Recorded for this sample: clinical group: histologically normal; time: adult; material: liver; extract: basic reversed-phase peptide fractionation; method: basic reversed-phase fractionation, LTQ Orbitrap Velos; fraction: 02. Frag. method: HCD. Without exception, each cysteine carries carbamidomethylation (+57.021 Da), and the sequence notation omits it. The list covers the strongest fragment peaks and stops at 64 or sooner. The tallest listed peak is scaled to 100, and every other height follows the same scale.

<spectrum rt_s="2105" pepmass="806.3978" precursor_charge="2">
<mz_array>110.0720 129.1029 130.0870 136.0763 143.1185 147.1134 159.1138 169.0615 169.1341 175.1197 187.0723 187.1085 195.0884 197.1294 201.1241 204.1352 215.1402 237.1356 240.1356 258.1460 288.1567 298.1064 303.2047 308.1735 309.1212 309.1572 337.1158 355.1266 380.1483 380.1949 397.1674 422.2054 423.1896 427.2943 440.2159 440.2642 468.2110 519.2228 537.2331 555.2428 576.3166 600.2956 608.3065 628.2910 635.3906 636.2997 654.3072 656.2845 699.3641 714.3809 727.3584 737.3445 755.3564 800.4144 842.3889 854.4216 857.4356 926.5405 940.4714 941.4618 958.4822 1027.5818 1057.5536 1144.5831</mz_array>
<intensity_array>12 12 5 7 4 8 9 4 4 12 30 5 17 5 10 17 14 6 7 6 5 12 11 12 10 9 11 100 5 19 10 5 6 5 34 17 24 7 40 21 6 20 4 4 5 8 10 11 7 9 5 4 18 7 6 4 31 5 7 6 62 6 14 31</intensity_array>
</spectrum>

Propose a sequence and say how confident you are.
[Gln->pyro-Glu]-QGEGLSVTGTVCHVGK (secure)

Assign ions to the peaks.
[(110.07, "imm. H"), (129.10, "y1-H2O"), (130.09, "y1-NH3"), (147.11, "y1"), (169.06, "b2"), (187.07, "int(GE)"), (187.11, "y2-NH3"), (201.12, "int(LS)"), (204.14, "y2"), (237.14, "int(HV)"), (240.14, "int(GLS-H2O)"), (258.15, "int(GLS)"), (288.16, "int(SVT)"), (298.11, "b3"), (303.20, "y3"), (337.12, "b4-H2O"), (355.13, "b4"), (397.17, "int(VCH)"), (440.22, "a5"), (440.26, "y4"), (468.21, "b5"), (537.23, "b6-H2O"), (555.24, "b6"), (600.30, "y5"), (636.30, "b7-H2O"), (654.31, "b7"), (699.36, "y6"), (737.34, "b8-H2O"), (755.36, "b8"), (800.41, "y7"), (857.44, "y8"), (940.47, "y9-H2O"), (941.46, "y9-NH3"), (958.48, "y9"), (1057.55, "y10"), (1144.58, "y11")]

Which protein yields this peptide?
Dehydrogenase/reductase SDR family member 4-like 2 (DHRS4L2, Q6PKH6), residues 77 to 92; the same sequence is also encoded elsewhere (other genes: 1).